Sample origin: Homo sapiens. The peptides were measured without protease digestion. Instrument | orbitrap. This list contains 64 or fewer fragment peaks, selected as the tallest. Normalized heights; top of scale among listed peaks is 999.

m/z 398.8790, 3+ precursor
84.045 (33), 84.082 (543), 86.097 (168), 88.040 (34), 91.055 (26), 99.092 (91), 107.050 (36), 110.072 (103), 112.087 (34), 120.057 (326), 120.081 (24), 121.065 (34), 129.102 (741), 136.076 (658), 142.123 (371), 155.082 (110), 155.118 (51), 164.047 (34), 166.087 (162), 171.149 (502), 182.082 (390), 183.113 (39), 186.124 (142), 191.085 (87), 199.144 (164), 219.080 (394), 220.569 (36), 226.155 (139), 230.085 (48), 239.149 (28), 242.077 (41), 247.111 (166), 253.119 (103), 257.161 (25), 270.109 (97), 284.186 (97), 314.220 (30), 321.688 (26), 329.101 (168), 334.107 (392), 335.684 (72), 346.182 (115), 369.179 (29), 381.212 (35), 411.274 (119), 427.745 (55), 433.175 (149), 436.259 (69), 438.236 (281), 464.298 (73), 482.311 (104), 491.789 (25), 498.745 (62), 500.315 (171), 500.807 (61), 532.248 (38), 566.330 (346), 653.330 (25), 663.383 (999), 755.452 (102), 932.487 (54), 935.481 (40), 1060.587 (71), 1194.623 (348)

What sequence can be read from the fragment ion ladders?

From precursor m/z 398.8790 and charge 3+, the neutral mass comes to 1193.615 Da.

In the y series, reading runs from the C-terminus and begins at water plus a proton (19.018):
y1 182.082: +163.064 = Y
y2 253.119: +71.037 = A
y3 381.212: +128.093 = K
y4 438.236: +57.024 = G
y5 566.330: +128.094 = K
y6 663.383: +97.053 = P
Whole peptide (MH+) minus the last y ion: 531.24 = a gap that this step does not resolve

b ladder from the N-terminus, baseline proton = 1.007:
b2 199.144: +198.137 = perhaps V + V
b3 346.182: +147.038 = M(+15.99)
b(n) 532.248: +186.066 = a gap consistent with W, or A + D, or E + G

Sequence with mass gaps: <gap 198.137>M(ox)<gap 186.066>PKGKAY.

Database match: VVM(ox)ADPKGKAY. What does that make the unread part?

198.137: VV, 198.137 by calculation
186.066: AD, 186.064 by calculation
Calculated mass 1193.611 Da; observed 1193.615 Da.

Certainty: 99%
Fragment assignments: 182.08 y1+, 253.12 y2+, 381.21 y3+, 438.24 y4+, 566.33 y5+, 663.38 y6+, 498.75 y9++, 199.14 b2+, 346.18 b3+, 532.25 b5+, 932.49 y9-CH4SO+, 171.15 a2+, 1194.62 precursor+, 257.16 GKA internal, 314.22 KGK internal, 334.11 M(ox)AD internal, 411.27 PKGK internal, 433.18 VM(ox)AD internal, 482.31 PKGKA internal, 84.08 imm. K-NH3, 88.04 imm. D, 136.08 imm. Y